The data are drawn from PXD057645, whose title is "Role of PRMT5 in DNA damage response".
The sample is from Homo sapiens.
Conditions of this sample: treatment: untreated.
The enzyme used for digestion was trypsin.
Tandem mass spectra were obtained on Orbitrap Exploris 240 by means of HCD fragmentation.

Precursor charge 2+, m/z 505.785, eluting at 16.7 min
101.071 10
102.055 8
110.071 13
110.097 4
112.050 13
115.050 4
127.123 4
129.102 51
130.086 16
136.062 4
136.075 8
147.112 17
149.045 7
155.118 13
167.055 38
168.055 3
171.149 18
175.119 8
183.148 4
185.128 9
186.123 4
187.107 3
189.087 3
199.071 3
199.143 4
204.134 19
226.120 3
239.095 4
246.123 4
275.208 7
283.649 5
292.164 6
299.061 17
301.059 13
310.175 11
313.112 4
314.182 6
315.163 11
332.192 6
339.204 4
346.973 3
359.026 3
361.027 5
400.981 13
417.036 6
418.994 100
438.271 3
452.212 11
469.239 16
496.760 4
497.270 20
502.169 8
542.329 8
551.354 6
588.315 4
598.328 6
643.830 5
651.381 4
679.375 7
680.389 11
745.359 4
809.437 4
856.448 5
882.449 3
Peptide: [+26.0157]-KGEGAPIQGK
Confidence in the match: very likely, 90%
Theoretical neutral mass: 1009.5556 Da
Bond coverage: 6 of 9
Protein: Ribosome-binding protein 1 (RRBP1, Q9P2E9)
Order not shown by the fragments: G2-A5
Fragment assignments:
m/z 129.102: y1-H2O
m/z 497.270: prec-NH3^2+
m/z 204.134: y2
m/z 147.112: y1
m/z 469.239: b5
m/z 130.086: y1-NH3
m/z 155.118: b1
m/z 315.163: y3-NH3
m/z 452.212: b5-NH3
m/z 101.071: imm. Q
m/z 102.055: imm. E
m/z 542.329: y5
m/z 679.375: b7
m/z 314.182: y3-H2O
m/z 332.192: y3
m/z 283.649: b6^2+
m/z 856.448: y9
m/z 651.381: a7
m/z 186.123: y2-H2O
m/z 339.204: int PIQ
m/z 127.123: a1
m/z 226.120: b5-H2O^2+
m/z 187.107: y2-NH3